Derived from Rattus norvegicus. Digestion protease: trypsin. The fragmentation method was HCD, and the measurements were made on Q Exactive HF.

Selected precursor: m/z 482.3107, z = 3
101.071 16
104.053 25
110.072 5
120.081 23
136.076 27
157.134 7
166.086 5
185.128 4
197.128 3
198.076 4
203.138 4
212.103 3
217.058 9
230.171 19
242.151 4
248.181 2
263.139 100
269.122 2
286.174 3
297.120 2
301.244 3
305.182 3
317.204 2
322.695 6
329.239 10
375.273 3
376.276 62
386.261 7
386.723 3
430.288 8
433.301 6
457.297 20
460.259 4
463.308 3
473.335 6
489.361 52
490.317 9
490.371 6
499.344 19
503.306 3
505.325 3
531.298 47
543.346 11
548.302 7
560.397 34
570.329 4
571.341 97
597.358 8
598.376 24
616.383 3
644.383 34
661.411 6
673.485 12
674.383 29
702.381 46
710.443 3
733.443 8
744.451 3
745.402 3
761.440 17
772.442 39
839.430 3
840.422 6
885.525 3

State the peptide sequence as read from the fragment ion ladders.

Converting the precursor at m/z 482.3107 (3+) to neutral mass gives 1443.910 Da.

The y ladder begins at 19.018 (water plus a proton) and is read from the C-terminus:
y1 376.276: +357.258 = K(+229.16)
y2 489.361: +113.085 = L/I
y3 560.397: +71.036 = A
y4 673.485: +113.088 = L/I
Final y -> MH+: 771.43 = a stretch of undetermined residues

The b series is read from the N-terminus and starts from a proton (1.007):
b2 460.259: +459.252 = a gap consistent with E + T, after taking off the terminal +229.16
b3 531.298: +71.039 = A
b4 644.383: +113.085 = L/I
b5 772.442: +128.059 = Q
b6 885.525: +113.083 = L/I
The gap from the last b ion to the whole peptide (MH+, less water) is 541.38, which corresponds to a stretch of undetermined residues

Result: (459.252 Da)ALQLALK[+229.1629], incomplete where a mass is shown. Mass does not tell L from I, so L stands for either.

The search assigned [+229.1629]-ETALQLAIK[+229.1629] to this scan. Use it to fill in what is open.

459.252 = [+229.1629]-ET (calculated 459.253)
Peptide mass: 1443.907 Da (calculated).

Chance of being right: 0.99
Peak annotations:
376.276: y1
489.361: y2
560.397: y3
673.485: y4
460.259: b2
531.298: b3
644.383: b4
772.442: b5
885.525: b6
503.306: a3
616.383: a4
744.451: a5
286.174: internal-TAL
101.071: immonium Q
230.171: cleaved tag